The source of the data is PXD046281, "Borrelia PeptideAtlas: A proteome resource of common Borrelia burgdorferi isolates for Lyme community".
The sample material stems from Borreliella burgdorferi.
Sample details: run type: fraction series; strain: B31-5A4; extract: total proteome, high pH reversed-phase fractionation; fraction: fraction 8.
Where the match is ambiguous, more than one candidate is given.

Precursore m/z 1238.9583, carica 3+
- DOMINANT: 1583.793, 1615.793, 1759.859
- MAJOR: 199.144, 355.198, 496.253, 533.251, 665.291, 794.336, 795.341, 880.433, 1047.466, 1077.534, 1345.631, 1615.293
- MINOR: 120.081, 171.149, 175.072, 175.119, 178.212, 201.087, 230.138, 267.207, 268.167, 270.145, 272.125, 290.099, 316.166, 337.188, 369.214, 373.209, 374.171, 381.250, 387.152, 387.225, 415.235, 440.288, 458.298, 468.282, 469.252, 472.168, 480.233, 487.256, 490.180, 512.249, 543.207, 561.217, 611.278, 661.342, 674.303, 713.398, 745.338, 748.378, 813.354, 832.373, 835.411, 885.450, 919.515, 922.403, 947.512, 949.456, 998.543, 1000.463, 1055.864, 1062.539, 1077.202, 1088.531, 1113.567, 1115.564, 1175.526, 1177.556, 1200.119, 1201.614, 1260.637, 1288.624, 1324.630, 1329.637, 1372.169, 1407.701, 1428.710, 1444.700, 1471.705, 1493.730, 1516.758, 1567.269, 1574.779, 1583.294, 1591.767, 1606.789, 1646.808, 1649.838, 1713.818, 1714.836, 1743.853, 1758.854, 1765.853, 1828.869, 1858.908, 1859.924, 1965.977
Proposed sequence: VVSSLPFELTEDQKISIDEIFFDLNSSKPM[Oxidation]NR
Confidence: 0.99
Modified residues: oxidation on M30
Formula: C165H260N40O55S
Theoretical neutral mass: 3713.8498 Da
Matched intensity: 41%
Bonds covered: 17 of 31
Residues whose order the peaks leave open: P6-E8, T10-I17, E19-I20, P29-N31
Fragment assignments: 1615.793 = y_27++ isotope | 1583.793 = b_28-NH3++ isotope | 1615.293 = y_27++ | 355.198 = b_4-H2O+ | 533.251 = y_4+ | 199.144 = b_2+ | 1583.294 = b_28-NH3++ | 171.149 = a_2+ | 1062.539 = y_9+ | 374.171 = internal PFE | 1471.705 = y_12+ | 1758.854 = y_30++ | 387.225 = internal VSSL | 1606.789 = y_27-NH3++ | 1324.630 = y_11+ | 1177.556 = y_10+ | 469.252 = y_4-CH4SO+ | 998.543 = y_9-CH4SO+ | 468.282 = b_5-H2O+ | 1428.710 = y_24++ | 949.456 = y_8+ | 1113.567 = y_10-CH4SO+ | 1714.836 = y_14+ isotope | 1407.701 = y_12-CH4SO+ | 1260.637 = y_11-CH4SO+ | 1372.169 = y_23++ | 175.119 = y_1+ | 373.209 = b_4+ | 487.256 = internal LPFE | 835.411 = y_7+ | 1828.869 = y_15+ | 748.378 = y_6+ | 661.342 = y_5+ | 120.081 = immonium F | 268.167 = b_3-H2O+ | 1649.838 = y_14-CH4SO+ | 885.450 = y_8-CH4SO+ | 1713.818 = y_14+